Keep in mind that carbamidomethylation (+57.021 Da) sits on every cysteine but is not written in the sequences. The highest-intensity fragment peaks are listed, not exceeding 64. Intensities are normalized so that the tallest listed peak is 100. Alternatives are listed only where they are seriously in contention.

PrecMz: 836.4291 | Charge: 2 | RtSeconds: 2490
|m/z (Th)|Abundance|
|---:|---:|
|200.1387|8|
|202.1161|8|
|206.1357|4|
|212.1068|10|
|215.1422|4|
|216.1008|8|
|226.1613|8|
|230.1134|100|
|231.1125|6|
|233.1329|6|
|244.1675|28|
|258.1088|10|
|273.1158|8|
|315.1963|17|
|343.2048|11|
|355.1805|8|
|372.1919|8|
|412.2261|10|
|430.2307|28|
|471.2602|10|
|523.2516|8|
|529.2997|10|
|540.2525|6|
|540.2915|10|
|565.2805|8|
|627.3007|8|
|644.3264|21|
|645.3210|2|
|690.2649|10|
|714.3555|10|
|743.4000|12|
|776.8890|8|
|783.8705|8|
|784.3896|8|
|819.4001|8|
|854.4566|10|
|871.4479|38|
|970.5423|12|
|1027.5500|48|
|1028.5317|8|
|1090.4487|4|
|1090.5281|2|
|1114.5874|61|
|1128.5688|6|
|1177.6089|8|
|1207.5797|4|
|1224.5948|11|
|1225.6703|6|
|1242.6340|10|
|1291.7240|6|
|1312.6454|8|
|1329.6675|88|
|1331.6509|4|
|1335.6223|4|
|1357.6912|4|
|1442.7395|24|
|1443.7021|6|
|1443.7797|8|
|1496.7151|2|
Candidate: TQISQSGVQVDVDAPK
Confidence: near certain, 99%
PTMs: none
Precursor mass error: -2.3 ppm
Backbone bonds with an ion: 11 of 15
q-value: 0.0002
Precursor neutral mass: 1670.844 Da
Fragment ions:
- 244.1675: y2
- 529.2997: y5
- 644.3264: y6
- 743.4000: y7
- 871.4479: y8
- 1027.5500: y10
- 1114.5874: y11
- 1329.6675: y13
- 1442.7395: y14
- 230.1134: b2
- 430.2307: b4
- 645.3210: b6
- 1028.5317: b10
- 1242.6340: b12
- 1312.6454: y13-NH3
- 776.8890: y15-H2O++
- 212.1068: b2-H2O
- 412.2261: b4-H2O
- 627.3007: b6-H2O
- 784.3896: b8-NH3
- 202.1161: a2

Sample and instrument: Taxon: Oncorhynchus mykiss. Proteins were cut into peptides with trypsin. The instrument was TripleTOF 5600.